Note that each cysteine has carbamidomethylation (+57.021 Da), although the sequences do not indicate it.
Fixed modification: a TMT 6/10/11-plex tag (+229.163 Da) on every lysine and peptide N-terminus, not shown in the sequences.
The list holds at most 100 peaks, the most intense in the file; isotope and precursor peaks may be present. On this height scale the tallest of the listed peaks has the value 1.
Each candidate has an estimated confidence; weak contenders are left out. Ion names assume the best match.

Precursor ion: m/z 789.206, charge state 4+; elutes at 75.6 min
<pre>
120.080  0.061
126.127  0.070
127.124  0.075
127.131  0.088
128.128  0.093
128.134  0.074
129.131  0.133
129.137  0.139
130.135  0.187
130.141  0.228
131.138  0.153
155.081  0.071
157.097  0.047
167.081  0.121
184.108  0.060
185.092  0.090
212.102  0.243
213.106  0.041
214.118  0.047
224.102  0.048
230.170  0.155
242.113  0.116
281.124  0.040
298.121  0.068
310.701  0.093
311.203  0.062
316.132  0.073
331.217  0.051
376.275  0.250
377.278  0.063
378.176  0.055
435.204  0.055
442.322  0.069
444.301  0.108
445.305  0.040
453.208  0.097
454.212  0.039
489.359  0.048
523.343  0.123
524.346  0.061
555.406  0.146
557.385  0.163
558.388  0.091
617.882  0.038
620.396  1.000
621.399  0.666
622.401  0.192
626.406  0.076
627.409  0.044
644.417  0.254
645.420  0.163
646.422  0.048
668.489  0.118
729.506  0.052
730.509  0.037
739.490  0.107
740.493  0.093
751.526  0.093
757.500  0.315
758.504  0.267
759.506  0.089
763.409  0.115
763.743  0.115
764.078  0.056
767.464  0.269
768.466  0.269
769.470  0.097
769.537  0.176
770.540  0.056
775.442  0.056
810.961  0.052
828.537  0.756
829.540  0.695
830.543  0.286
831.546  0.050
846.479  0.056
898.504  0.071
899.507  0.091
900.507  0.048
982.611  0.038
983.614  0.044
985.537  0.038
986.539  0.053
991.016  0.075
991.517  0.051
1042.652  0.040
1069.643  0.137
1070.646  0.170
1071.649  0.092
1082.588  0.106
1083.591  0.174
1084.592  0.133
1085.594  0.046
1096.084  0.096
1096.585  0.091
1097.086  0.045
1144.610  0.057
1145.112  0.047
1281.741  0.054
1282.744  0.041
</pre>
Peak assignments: 376.275 y1+; 489.359 y2+; 617.882 y6++; 775.442 y8++; 810.961 y9++; 846.479 y10++; 991.016 y12++; 1096.084 y14++; 1144.610 y15++; 763.409 y15+++; 442.322 b2+; 555.406 b3+; 668.489 b4+; 769.537 b5+; 751.526 b5-H2O+; 230.170 tag ion; 126.127 tag reporter; 127.124 tag reporter; 127.131 tag reporter; 128.128 tag reporter; 128.134 tag reporter; 129.131 tag reporter; 129.137 tag reporter; 130.135 tag reporter; 130.141 tag reporter; 131.138 tag reporter; 377.278 y1+ iso1; 763.743 y15+++ iso1; 764.078 y15+++ iso2; 770.540 b5+ iso1; 991.517 y12++ iso1; 1096.585 y14++ iso1; 1097.086 y14++ iso2; 1145.112 y15++ iso1
Top candidate: VILITPPPLCEAAWEKECVLK - 99%
Formula: C137[13C]12H244N29[15N]3O37S2 | Calculated mass: 3152.7950 Da | Cleavages seen: 13 of 20 | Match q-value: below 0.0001 | Protein's organism: Mus musculus | Order not shown by the fragments: V1-I2, P8-L9, C10-E11, W14-E15, K16-V19
Likely co-fragmented peptide: TLISLAPGSPNPSMFPFK (3+), giving 444.301 b2+; 523.343 y2+; 557.385 b3+; 620.396 y3+; 644.417 b4+; 757.500 b5+; 767.464 y4+; 828.537 b6+; 898.504 y5+; 982.611 b8+; 985.537 y6+; 1069.643 b9+; 1082.588 y7+

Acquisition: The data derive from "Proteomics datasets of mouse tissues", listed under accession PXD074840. The specimen is from Mus musculus. Sample conditions: strain: C57BL/6N; sex: male and female mixed in TMT set. The protein sample was treated with trypsin for digestion. Fragmentation: HCD; instrument: Orbitrap Exploris 240.